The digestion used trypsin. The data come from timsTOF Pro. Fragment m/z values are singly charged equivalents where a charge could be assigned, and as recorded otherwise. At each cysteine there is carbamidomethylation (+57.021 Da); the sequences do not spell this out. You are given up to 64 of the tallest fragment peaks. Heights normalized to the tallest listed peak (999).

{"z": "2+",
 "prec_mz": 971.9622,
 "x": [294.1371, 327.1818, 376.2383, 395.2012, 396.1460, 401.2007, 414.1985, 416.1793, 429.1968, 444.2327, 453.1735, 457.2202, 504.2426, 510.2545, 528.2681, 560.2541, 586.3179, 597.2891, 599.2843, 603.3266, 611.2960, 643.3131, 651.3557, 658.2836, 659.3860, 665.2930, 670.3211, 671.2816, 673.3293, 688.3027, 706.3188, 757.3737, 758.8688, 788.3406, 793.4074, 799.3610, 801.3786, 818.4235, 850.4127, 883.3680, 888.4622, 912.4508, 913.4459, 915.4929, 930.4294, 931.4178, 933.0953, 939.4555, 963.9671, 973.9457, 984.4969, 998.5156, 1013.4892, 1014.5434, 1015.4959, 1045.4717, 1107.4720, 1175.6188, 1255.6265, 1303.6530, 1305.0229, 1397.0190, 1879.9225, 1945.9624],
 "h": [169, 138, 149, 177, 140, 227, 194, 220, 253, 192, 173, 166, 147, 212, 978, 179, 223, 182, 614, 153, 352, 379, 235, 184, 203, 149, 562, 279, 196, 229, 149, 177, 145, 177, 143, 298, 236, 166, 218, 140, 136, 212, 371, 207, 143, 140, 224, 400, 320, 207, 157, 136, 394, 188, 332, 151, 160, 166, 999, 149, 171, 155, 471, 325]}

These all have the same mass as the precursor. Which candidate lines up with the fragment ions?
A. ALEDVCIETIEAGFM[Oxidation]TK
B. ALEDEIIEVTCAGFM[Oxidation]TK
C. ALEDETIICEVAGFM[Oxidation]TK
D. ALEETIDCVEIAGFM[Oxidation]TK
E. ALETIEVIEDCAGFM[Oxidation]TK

Option A.

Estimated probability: 99%
Ion assignments: [(395.2012, "y3"), (401.2007, "a4"), (429.1968, "b4"), (510.2545, "b5-H2O"), (528.2681, "b5"), (599.2843, "y5"), (670.3211, "y6"), (688.3027, "b6"), (799.3610, "y7"), (801.3786, "b7"), (912.4508, "y8"), (930.4294, "b8"), (1013.4892, "y9"), (1255.6265, "y11")]